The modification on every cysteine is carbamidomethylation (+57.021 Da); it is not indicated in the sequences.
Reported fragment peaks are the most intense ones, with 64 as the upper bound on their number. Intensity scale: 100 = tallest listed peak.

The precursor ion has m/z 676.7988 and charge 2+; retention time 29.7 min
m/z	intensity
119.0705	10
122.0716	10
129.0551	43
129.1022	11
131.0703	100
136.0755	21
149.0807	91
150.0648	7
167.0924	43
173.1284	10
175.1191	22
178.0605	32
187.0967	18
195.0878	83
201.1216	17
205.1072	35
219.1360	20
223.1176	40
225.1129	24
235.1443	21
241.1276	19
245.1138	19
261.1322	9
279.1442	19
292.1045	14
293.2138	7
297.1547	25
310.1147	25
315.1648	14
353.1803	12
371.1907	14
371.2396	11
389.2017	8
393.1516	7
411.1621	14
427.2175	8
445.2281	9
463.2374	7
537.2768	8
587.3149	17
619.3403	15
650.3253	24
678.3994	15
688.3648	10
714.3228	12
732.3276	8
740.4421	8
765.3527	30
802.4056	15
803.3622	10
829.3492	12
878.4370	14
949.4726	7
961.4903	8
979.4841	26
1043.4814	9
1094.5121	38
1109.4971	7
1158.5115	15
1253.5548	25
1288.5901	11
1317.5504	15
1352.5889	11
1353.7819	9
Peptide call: GHDTIDSM(ox)FASR
Match confidence: very strong
Modifications: oxidation on M8 | Calculated mass: 1351.5827 Da | Mass error: +0.3 ppm | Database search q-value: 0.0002 | Order not shown by the fragments: G1-H2, S7-S11
Fragment annotation: {"a2+": 167.0924, "y1+": 175.1191, "b2+": 195.0878, "b3-H2O+": 292.1045, "b3+": 310.1147, "b4-H2O+": 393.1516, "b4+": 411.1621, "y6-CH4SO+": 650.3253, "y6+": 714.3228, "y7-CH4SO+": 765.3527, "y7+": 829.3492, "y8-CH4SO+": 878.4370, "y9-CH4SO+": 979.4841, "y9+": 1043.4814, "y10-CH4SO+": 1094.5121, "y10+": 1158.5115, "precursor+": 1352.5889}
Another precursor seems to contribute: SSNNFNTPSVER (2+, m/z 676.32): y5+ 587.3149, y6+ 688.3648, y7+ 802.4056, y8+ 949.4726

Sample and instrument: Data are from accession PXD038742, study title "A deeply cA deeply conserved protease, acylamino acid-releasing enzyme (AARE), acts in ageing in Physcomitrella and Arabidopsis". Sample conditions: organism: Physcomitrella patens. Digest: trypsin. The data come from Q Exactive.